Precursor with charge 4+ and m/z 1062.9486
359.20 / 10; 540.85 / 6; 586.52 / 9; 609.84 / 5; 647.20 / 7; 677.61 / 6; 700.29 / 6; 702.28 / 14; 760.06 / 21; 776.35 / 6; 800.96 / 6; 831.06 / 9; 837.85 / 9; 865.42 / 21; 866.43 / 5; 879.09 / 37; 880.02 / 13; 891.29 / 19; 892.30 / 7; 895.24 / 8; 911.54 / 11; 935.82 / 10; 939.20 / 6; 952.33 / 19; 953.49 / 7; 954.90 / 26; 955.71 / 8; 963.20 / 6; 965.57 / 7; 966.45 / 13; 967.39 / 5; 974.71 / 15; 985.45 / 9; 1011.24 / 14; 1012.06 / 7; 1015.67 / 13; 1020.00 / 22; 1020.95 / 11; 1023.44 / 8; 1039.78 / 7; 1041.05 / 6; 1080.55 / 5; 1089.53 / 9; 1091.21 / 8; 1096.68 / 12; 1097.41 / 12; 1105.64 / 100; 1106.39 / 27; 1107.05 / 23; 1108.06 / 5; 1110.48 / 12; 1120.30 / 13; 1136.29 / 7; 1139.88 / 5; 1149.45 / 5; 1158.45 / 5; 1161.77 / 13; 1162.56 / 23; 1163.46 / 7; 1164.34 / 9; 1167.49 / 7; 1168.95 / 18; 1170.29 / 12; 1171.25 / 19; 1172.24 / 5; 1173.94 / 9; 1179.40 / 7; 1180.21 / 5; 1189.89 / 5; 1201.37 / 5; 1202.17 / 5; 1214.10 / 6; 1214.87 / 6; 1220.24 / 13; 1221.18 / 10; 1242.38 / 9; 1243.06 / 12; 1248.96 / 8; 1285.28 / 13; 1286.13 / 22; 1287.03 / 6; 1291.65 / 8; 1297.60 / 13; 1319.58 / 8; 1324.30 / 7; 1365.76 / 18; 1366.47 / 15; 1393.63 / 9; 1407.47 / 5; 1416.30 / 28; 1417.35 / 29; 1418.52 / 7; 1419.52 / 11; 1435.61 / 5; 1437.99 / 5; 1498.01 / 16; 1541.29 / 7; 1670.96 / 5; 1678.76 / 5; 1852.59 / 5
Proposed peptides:
1. (tmt)-AQC(cam)IYTGGSSYTC(cam)SC(cam)LPGFSGDGQAC(cam)QDVDEC(cam)QPSR via the M+1 peak - 85%
Explained intensity: 33% | From protein: Nidogen-1 (NID1, P14543) | Taxon: Homo sapiens | Neutral mass: 4247.765 Da (M+1 peak) | Order taken from the database: A1-I4, S14-L16, P17-F19, G21-A25, C26-V29, C32-Q33, P34-R36
Fragment ions:
y3 359.20
y5 647.20
b4 702.28
y6 776.35
b5 865.42
b5 13C 866.43
y7 891.29
y7 13C 892.30
y16²⁺ 911.54
y17²⁺ 954.90
b6 966.45
b6 13C 967.39
b7 1023.44
b8 1080.55
y20²⁺ 1105.64
b9-H2O 1149.45
b9 1167.49
b20²⁺ 1214.10
b21²⁺ or y22²⁺ 1242.38
y23²⁺ 1285.28
b23-H2O²⁺ 1319.58
y24²⁺ 1365.76
y11 1393.63
y25²⁺ 1416.30
y26²⁺ 1498.01
y27²⁺ 1541.29
b13 1678.76

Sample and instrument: organism=Homo sapiens. Protease: trypsin. The spectra come from Orbitrap Fusion, and fragmentation was by CID. Fragments were measured at unit resolution, so match them within 0.5 m/z.